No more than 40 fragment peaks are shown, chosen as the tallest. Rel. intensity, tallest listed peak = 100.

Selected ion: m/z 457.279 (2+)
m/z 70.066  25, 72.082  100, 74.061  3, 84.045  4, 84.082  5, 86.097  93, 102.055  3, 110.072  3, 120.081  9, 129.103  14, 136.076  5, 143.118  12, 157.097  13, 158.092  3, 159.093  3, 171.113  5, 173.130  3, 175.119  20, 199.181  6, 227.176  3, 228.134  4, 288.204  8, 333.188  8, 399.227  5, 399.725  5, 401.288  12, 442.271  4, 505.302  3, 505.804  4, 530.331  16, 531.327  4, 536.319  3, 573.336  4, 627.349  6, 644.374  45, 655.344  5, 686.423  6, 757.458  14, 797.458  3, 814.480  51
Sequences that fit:
1. VGLNELLR, probability 0.99
PTMs: none
Elemental formula: C40H72N12O12
Calculated monoisotopic mass: 912.5393 Da
Bond coverage: 7 of 7
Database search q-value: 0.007
Measured neutral mass: 912.543 Da
Order taken from the database: none
Assigned peaks:
m/z 70.066  25 "?", 72.082  100 "imm. V", 74.061  3 "?", 84.045  4 "imm. E-H2O", 84.082  5 "?", 86.097  93 "imm. L/I", 102.055  3 "imm. E", 110.072  3 "?", 120.081  9 "?", 129.103  14 "a2", 136.076  5 "?", 143.118  12 "GL-CO internal", 157.097  13 "b2", 158.092  3 "y1-NH3", 159.093  3 "?", 171.113  5 "GL internal", 173.130  3 "?", 175.119  20 "y1", 199.181  6 "LL-CO internal", 227.176  3 "LL internal", 228.134  4 "LN internal", 288.204  8 "y2", 333.188  8 "?", 399.227  5 "y7-NH3^2", 399.725  5 "?", 401.288  12 "y3", 442.271  4 "?", 505.302  3 "?", 505.804  4 "?", 530.331  16 "y4", 531.327  4 "?", 536.319  3 "?", 573.336  4 "?", 627.349  6 "y5-NH3", 644.374  45 "y5", 655.344  5 "?", 686.423  6 "?", 757.458  14 "y6", 797.458  3 "y7-NH3", 814.480  51 "y7"

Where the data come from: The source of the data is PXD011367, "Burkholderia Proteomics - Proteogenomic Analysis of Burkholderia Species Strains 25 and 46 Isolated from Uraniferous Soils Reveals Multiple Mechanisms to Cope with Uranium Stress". The sample derives from Burkholderia sp. H5.7(2011). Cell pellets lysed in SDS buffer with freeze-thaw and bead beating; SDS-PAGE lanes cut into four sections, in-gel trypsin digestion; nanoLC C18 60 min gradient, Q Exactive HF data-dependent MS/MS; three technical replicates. Conditions of this sample: strain: SRS-46; genome: SAMN08567954; material: cells; treatment: uranyl nitrate; dose: 1000 µM uranium; time: 1 day; medium: 4 M medium with 0.04% yeast extract. Digestion was done with trypsin.